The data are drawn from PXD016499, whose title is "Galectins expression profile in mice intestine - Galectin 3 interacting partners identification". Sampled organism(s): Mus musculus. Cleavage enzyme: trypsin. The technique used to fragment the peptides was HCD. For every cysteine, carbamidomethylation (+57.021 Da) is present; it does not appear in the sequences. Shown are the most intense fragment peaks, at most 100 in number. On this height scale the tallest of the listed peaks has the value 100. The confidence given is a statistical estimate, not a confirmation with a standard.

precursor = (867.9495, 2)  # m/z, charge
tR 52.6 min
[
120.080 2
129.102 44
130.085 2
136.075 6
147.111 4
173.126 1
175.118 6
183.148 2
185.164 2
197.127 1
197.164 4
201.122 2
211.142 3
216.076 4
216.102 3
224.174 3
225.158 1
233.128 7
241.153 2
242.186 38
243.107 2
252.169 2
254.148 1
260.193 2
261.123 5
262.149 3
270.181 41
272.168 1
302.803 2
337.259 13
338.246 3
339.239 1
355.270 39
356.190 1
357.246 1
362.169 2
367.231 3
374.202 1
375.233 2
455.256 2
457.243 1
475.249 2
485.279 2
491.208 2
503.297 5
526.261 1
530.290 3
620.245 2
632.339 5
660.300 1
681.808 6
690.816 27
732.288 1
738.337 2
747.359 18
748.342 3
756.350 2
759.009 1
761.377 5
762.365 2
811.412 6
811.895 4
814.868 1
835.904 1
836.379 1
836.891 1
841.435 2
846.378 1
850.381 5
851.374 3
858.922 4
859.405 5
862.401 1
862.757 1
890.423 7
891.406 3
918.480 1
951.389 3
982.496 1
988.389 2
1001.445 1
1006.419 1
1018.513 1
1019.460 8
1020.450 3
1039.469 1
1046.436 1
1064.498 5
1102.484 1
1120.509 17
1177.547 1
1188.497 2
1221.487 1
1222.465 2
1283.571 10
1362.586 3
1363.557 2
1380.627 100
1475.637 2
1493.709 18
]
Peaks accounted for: 175.118 -> y1 +R, 262.149 -> y2 +S, 375.233 -> y3 +L, 503.297 -> y4 +Q, 632.339 -> y5 +E, 761.377 -> y6 +E, 890.423 -> y7 +E, 1019.460 -> y8 +E, 1120.509 -> y9 +T, 1283.571 -> y10 +Y, 1380.627 -> y11 +P, 690.816 -> y11++, 1493.709 -> y12 +L, 747.359 -> y12++, 811.412 -> y13++ +K, 242.186 -> b2 +IK, 355.270 -> b3 +L, 485.279 -> y4-H2O, 1001.445 -> y8-H2O, 681.808 -> y11-H2O++, 224.174 -> b2-H2O, 225.158 -> b2-NH3, 337.259 -> b3-H2O, 338.246 -> b3-NH3, 173.126 -> int LS-CO, 183.148 -> int LP-CO, 201.122 -> int LS, 211.142 -> int LP, 233.128 -> int PY-CO, 261.123 -> int PY, 339.239 -> int KLP, 362.169 -> int PYT, 136.075 -> imm. Y
Top candidate: IKLPYTEEEEQLSR
How sure: very high, 99%
Also possible: n/a
PTMs: none
Molecular formula: C76H123N19O27
Mass error: +0.5 ppm
Explained intensity: 63%
Backbone bonds with an ion: 13 of 13
From protein: Pyrethroid hydrolase Ces2e (Ces2e, Q8BK48)
Location: 472-485
Species: Mus musculus
Peptide ends: one end was not made by the enzyme